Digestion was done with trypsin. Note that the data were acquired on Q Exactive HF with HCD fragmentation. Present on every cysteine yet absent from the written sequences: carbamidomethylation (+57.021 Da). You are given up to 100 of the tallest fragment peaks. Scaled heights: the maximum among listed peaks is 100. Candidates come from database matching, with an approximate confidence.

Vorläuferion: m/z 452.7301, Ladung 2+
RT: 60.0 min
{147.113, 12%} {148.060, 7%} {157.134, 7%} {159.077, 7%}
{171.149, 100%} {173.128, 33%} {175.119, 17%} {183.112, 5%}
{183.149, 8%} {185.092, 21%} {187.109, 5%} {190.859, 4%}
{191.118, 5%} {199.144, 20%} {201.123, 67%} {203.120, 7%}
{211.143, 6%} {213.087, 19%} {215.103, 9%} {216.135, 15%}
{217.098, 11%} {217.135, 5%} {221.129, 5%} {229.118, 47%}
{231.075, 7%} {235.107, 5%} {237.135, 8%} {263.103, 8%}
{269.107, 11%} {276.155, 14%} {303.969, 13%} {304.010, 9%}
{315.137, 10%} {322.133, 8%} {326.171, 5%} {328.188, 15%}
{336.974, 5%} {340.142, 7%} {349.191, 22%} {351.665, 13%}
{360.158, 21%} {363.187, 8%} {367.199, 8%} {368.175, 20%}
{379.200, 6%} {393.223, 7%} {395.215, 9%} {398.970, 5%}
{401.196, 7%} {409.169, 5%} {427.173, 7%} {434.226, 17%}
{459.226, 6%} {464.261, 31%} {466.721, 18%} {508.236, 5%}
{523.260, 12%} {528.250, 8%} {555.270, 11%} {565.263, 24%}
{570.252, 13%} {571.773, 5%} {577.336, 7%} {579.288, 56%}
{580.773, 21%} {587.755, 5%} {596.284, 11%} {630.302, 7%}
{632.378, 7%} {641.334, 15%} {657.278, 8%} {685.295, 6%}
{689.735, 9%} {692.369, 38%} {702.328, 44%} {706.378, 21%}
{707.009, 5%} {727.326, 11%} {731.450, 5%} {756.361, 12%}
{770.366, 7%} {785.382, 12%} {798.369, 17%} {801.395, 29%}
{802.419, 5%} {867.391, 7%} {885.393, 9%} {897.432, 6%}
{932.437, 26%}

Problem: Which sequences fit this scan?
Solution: DPLDAFAR
Confidence: almost certain, 99%

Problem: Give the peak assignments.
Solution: 175.119 [y1] | 393.223 [y3] | 464.261 [y4] | 579.288 [y5] | 692.369 [y6] | 395.215 [y7++] | 213.087 [b2] | 326.171 [b3] | 185.092 [a2]
Looks chimeric with: VVDLMVHMASKE/3 at m/z 453.56, with 148.060 [y1] | 199.144 [b2] | 276.155 [y2] | 363.187 [y3] | 434.226 [y4] | 565.263 [y5] | 702.328 [y6] | 801.395 [y7] | 932.437 [y8]